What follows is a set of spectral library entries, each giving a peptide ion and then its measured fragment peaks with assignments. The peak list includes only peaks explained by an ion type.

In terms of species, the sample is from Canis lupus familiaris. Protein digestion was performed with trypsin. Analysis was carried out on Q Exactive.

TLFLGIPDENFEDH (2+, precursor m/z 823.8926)
#1 120.080|0.47 (imm F)
#2 143.117|0.06 (LG-CO internal)
#3 156.076|0.17 (y1)
#4 171.112|0.05 (LG internal)
#5 185.091|0.04 (PD-CO internal)
#6 187.144|0.66 (a2)
#7 197.127|0.03 (b2-H2O)
#8 213.087|0.16 (PD internal)
#9 215.138|0.65 (b2)
#10 233.165|0.27 (LF-CO internal)
#11 234.124|0.04 (NF-CO internal)
#12 245.076|0.04 (DE internal)
#13 253.094|0.06 (y2-H2O)
#14 261.159|0.36 (LF internal)
#15 262.119|0.05 (NF internal)
#16 271.104|0.12 (y2)
#17 318.179|0.31 (FLG internal)
#18 342.130|0.12 (PDE internal)
#19 344.197|0.06 (b3-H2O)
#20 359.120|0.05 (DEN internal)
#21 362.207|0.31 (b3)
#22 382.135|0.08 (y3-H2O)
#23 400.147|0.12 (y3)
#24 431.269|0.05 (LFLG internal)
#25 456.173|0.22 (PDEN internal)
#26 504.319|0.10 (a5)
#27 514.302|0.17 (b5-H2O)
#28 532.315|0.11 (b5)
#29 547.215|0.12 (y4)
#30 558.227|0.05 (y9 2+)
#31 603.239|0.08 (PDENF internal)
#32 645.401|0.04 (b6)
#33 661.261|0.11 (y5)
#34 732.287|0.05 (PDENFE internal)
#35 772.290|0.06 (y6-H2O)
#36 790.297|0.16 (y6)
#37 905.334|0.07 (y7)
#38 984.366|0.16 (y8-H2O)
#39 1002.381|1.00 (y8)
#40 1172.494|0.19 (y10)
#41 1285.592|0.09 (y11)
#42 1432.618|0.07 (y12)
Conf.: 90%

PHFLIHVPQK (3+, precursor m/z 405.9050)
#1 86.096|1.00 (imm L/I)
#2 101.071|0.08 (imm Q)
#3 110.071|0.78 (imm H)
#4 120.080|0.49 (imm F)
#5 129.102|0.45 (y1-H2O)
#6 130.086|0.27 (y1-NH3)
#7 147.112|0.33 (y1)
#8 197.128|0.06 (VP internal)
#9 198.124|0.05 (PQ-CO internal)
#10 207.125|0.06 (a2)
#11 209.139|0.03 (HV-CO internal)
#12 226.118|0.25 (PQ internal)
#13 233.164|0.08 (FL-CO internal)
#14 235.118|0.27 (b2)
#15 237.134|0.06 (HV internal)
#16 257.137|0.04 (HF-CO internal)
#17 257.161|0.03 (y2-H2O)
#18 258.142|0.10 (y2-NH3)
#19 261.159|0.03 (FL internal)
#20 285.133|0.09 (HF internal)
#21 304.678|0.04 (b5 2+)
#22 325.185|0.05 (VPQ internal)
#23 372.223|0.26 (y3)
#24 382.186|0.06 (b3)
#25 398.216|0.05 (HFL internal)
#26 471.290|0.04 (y4)
#27 495.273|0.09 (b4)
#28 511.304|0.08 (HFLI internal)
#29 608.354|0.08 (b5)
Conf.: 99%